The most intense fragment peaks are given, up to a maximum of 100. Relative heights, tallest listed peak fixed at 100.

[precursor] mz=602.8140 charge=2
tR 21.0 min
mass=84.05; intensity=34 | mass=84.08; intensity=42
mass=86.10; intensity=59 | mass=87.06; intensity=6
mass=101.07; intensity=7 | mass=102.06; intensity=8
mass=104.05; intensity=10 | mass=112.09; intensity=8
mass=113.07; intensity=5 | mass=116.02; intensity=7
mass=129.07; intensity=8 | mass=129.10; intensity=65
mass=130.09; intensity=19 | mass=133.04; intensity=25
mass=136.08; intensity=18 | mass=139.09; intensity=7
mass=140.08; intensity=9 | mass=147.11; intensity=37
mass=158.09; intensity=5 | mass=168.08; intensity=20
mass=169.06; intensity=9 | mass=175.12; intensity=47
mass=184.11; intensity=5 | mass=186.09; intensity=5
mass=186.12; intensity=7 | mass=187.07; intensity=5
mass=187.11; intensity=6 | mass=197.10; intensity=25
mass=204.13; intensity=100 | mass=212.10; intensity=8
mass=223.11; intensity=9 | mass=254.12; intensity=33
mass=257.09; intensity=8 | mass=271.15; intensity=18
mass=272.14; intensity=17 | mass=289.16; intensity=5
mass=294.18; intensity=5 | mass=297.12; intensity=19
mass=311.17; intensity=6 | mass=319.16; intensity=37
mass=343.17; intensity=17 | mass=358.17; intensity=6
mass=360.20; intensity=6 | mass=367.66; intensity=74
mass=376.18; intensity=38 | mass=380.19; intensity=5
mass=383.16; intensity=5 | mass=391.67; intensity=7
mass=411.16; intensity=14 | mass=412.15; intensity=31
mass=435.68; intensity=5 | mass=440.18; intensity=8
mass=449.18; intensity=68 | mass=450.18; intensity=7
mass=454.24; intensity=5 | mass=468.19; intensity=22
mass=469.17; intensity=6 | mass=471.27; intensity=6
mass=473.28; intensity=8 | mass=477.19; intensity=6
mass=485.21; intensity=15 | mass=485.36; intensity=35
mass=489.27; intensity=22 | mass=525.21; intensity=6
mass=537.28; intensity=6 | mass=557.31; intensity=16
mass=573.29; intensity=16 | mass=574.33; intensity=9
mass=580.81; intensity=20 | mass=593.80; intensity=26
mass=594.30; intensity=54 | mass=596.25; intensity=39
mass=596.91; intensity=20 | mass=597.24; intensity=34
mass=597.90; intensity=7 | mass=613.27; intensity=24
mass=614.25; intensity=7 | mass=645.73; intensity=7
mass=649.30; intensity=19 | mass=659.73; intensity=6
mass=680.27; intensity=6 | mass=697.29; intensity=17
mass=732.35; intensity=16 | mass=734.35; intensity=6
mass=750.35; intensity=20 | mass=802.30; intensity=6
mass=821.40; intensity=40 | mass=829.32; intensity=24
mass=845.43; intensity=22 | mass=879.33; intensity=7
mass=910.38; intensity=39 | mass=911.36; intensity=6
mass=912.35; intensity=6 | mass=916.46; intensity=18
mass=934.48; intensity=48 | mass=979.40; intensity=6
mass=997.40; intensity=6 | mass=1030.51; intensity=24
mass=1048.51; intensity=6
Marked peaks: 175.12 = y1 +R, 289.16 = y2 +N, 360.20 = y3 +A, 473.28 = y4 +I, 574.33 = y5 +T, 821.40 = y7 +SC[+57.0215], 934.48 = y8 +I, 271.15 = b2 +[+57.0215]-GR, 471.27 = b4 +IS, 732.35 = b6 +C[+57.0215]T, 845.43 = b7 +I, 916.46 = b8 +A, 1030.51 = b9 +N, 158.09 = y1-NH3, 272.14 = y2-NH3, 343.17 = y3-NH3, 557.31 = y5-NH3, 537.28 = y9-NH3²⁺, 254.12 = b2-NH3, 454.24 = b4-NH3, 87.06 = a1, 593.80 = precursor-H2O²⁺, 594.30 = precursor-NH3²⁺, 86.10 = immonium L/I, 112.09 = immonium R-NH3, 133.04 = immonium C(cam)
Candidate sequences: {"[+57.0215]-GRISC[+57.0215]TIANR": "70%", "something unlisted": "30%"}
Measured neutral mass: 1203.613 Da

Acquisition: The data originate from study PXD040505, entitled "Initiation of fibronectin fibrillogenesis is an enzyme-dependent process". The sample was taken from Homo sapiens. Peptides were produced with trypsin as the protease. The fragments were produced by HCD.